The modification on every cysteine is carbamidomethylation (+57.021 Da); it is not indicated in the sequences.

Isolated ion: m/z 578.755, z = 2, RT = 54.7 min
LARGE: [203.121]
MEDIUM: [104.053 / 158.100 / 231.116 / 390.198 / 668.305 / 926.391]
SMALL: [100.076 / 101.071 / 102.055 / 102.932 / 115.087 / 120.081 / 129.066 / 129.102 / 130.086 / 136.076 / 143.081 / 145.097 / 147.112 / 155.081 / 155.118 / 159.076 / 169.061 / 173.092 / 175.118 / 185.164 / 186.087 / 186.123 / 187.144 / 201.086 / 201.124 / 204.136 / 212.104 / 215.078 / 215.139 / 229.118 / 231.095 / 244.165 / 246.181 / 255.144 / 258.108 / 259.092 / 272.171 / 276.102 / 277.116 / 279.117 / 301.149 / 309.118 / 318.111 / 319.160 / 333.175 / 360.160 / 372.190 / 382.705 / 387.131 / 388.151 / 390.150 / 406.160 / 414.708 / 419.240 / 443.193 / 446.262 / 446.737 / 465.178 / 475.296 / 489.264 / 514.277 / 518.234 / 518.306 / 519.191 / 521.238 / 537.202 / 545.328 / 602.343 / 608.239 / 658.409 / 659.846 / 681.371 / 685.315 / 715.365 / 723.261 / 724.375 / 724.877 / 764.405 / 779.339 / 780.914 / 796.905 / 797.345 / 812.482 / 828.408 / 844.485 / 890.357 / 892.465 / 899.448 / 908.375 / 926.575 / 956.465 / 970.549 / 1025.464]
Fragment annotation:
- y1, 147.112
- y2, 204.136
- y3, 319.160
- y4, 390.198
- y5, 521.238
- y6, 668.305
- y7, 797.345
- y8, 926.391
- y9, 1025.464
- b2, 231.116
- b3, 360.160
- y1-H2O, 129.102
- y1-NH3, 130.086
- y2-H2O, 186.123
- y3-H2O, 301.149
- y4-H2O, 372.190
- y7-H2O, 779.339
- y8-H2O, 908.375
- a2, 203.121
- int. VE-CO, 201.124
- int. VE, 229.118
- int. EE, 259.092
- int. EF, 277.116
- int. FM, 279.117
- int. MAD, 318.111
- int. EEF-H2O, 388.151
- int. EEF, 406.160
- int. FMAD, 465.178
- int. EEFM, 537.202
- imm. E, 102.055
- imm. M, 104.053
- imm. F, 120.081
Best candidate: MVEEFMADGK
Assignment confidence: confident, 99%
Chemical formula: C49H77N11O17S2
Calculated monoisotopic mass: 1155.4940 Da
Matched intensity: 60%
Bonds covered: 9 of 9

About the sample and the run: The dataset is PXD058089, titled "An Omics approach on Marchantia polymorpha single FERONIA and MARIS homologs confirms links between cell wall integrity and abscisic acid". Sampled organism(s): Marchantia polymorpha. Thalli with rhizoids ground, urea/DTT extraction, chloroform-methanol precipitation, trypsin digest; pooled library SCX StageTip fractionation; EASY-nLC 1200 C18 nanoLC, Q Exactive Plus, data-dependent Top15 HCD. Recorded for this sample: run type: fraction series; material: thallus with rhizoids; pooled conditions: Tak-1, Tak-2, Mpfer-1, Mpmri-1; extract: strong cation exchange fractionation; fraction: SCX fraction 5. Digestion protease: trypsin. How were the spectra acquired? On Q Exactive Plus, using HCD.